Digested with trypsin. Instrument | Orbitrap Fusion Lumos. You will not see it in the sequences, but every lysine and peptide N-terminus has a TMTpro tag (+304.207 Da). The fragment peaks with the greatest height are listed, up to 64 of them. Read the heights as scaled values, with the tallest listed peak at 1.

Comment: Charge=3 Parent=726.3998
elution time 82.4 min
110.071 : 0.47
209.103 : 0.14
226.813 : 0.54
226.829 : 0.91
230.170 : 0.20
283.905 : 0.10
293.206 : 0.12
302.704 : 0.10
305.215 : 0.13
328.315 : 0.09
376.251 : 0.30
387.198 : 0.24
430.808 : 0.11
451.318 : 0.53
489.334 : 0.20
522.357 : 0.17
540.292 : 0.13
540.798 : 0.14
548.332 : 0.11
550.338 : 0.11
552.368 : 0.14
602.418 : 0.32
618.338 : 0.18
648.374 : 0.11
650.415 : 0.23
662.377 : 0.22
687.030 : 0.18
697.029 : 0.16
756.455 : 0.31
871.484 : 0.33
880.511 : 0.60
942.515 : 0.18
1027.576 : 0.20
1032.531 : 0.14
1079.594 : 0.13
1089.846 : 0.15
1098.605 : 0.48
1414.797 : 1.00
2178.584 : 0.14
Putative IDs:
1. AILYDFAHAN[Deamidated]GFTK [firm, 99%]
Calculated mass: 2176.1814 Da | Mass error: -1.8 ppm | Matched intensity: 48% | Bonds covered: 11 of 13 | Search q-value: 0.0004 | Protein match: tRNA-cytidine(32) 2-sulfurtransferase (ttcA, Q6MLE7) | Position in protein: 123-136 | Taxon: Bdellovibrio bacteriovorus | Observed mass: 2176.178 Da | Stretches of unproven order: Y4-D5, G11-F12
Annotation:
- 880.511: b5
- 451.318: y1
- 1098.605: b7
- 110.071: imm(H)
- 871.484: y5
- 602.418: b3
- 756.455: y4
- 376.251: b1
- 1027.576: b6
- 489.334: b2
- 942.515: y6
- 618.338: b8 2+
- 552.368: y2
- 540.798: y7 2+ M+1
- 209.103: internal AH
- 305.215: tag ion
- 540.292: y7 2+